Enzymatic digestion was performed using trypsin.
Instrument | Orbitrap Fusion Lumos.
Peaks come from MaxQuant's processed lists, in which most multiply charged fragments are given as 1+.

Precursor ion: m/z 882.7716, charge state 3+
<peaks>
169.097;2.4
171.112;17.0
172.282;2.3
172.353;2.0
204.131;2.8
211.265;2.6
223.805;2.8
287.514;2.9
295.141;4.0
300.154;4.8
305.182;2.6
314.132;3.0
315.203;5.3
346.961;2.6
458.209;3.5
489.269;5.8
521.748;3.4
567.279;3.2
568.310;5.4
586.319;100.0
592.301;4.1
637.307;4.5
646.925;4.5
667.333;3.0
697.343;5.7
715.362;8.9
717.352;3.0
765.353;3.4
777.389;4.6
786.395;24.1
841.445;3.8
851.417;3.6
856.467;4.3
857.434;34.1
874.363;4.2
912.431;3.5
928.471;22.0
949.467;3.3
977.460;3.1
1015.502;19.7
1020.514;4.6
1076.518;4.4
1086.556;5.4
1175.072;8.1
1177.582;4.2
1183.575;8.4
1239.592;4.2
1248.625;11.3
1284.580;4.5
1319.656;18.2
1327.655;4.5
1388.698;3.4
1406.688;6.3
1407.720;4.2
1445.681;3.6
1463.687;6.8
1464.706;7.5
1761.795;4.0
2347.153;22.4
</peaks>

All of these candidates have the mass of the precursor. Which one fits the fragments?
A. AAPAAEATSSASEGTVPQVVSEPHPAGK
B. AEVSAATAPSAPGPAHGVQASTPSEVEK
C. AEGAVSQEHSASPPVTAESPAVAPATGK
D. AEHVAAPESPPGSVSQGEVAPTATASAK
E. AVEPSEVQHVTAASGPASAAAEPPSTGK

Select E (AVEPSEVQHVTAASGPASAAAEPPSTGK). Matched b and y ions per candidate: 1 for A, 3 for B, 2 for C, 1 for D and 23 for E.

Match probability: 0.99
Fragment matches: 204.131 is y2, 305.182 is y3, 489.269 is y5, 586.319 is y6, 715.362 is y7, 786.395 is y8, 857.434 is y9, 928.471 is y10, 1015.502 is y11, 1086.556 is y12, 1183.575 is y13, 592.301 is y13++, 1327.655 is y15, 2347.153 is y25, 171.112 is b2, 300.154 is b3, 977.460 is b9, 1076.518 is b10, 1177.582 is b11, 1248.625 is b12, 1319.656 is b13, 1406.688 is b14, 1463.687 is b15, 568.310 is y6-H2O, 697.343 is y7-H2O, 1388.698 is b14-H2O, 1445.681 is b15-H2O, 851.417 is b18-NH3++, 949.467 is a9, 169.097 is int PA, 314.132 is int EPS